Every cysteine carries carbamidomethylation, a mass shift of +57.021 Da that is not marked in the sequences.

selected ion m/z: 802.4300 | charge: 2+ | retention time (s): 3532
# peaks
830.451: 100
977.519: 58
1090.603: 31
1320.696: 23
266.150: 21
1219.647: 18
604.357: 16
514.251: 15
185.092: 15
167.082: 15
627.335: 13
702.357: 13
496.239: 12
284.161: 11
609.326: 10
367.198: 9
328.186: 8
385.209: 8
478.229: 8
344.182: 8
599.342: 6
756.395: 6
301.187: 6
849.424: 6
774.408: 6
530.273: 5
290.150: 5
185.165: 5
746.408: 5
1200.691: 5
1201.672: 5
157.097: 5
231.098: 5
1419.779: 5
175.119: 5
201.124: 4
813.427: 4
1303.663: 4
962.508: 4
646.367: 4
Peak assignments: 301.187 = y3; 604.357 = y5; 830.451 = y7; 977.519 = y8; 1090.603 = y9; 1219.647 = y10; 1320.696 = y11; 185.092 = b2; 284.161 = b3; 385.209 = b4; 514.251 = b5; 627.335 = b6; 774.408 = b7; 1303.663 = b11; 813.427 = y7-NH3; 167.082 = b2-H2O; 266.150 = b3-H2O; 367.198 = b4-H2O; 496.239 = b5-H2O; 609.326 = b6-H2O; 756.395 = b7-H2O; 157.097 = a2; 599.342 = a6; 746.408 = a7; 201.124 = int(VT); 231.098 = int(TE); 344.182 = int(TEL); 530.273 = int(PEFR)
Peptide call: PSVTELFPEFRPGK
ID confidence: confident
Share of listed intensity explained: 86%; Bonds covered: 8 of 13; Precursor neutral mass: 1602.845 Da; Order not shown by the fragments: P1-S2, P8-E9, F10-R11, P12-K14

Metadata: Sample source (organism): Homo sapiens. Fragmentation was carried out by HCD.